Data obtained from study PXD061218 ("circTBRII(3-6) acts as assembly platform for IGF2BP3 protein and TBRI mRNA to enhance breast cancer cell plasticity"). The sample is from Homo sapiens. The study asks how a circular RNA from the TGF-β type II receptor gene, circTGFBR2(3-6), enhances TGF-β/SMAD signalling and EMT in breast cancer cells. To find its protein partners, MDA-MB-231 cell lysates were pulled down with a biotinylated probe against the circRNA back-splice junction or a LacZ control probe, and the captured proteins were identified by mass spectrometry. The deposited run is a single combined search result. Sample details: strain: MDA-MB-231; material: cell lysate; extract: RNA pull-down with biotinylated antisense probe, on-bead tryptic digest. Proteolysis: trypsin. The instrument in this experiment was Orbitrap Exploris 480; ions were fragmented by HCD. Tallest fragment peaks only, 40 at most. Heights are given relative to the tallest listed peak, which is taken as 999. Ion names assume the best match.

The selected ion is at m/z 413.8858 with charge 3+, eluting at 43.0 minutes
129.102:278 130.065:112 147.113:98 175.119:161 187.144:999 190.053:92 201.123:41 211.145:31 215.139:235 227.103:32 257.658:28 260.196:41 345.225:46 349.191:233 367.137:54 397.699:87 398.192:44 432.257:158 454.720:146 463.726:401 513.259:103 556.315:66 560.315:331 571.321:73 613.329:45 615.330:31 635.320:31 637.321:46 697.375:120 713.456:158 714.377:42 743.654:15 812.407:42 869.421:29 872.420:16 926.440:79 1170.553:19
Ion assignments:
- 187.144: a2
- 463.726: y9++
- 560.315: y5
- 215.139: b2
- 349.191: y6++
- 175.119: y1
- 432.257: y4
- 454.720: y9-H2O++
- 697.375: y6
- 513.259: y10++
- 397.699: y7-H2O++
- 926.440: y9
- 367.137: internal GGN[Deamidated]H
- 345.225: y3
- 398.192: y7-NH3++
- 812.407: y7
- 869.421: y8
Candidates, best first:
1. TLVGGN[Deamidated]HQSGIR | very high
Modified residues: deamidation on N6; Chemical formula: C51H86N18O18; Calculated monoisotopic mass: 1238.6367 Da; Share of listed intensity explained: 72%; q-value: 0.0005; Protein match: F-box DNA helicase 1 (FBH1, Q8NFZ0); Species: Homo sapiens; Measured neutral mass: 1238.636 Da; Residues the ladder does not order: T1-L2, G10-I11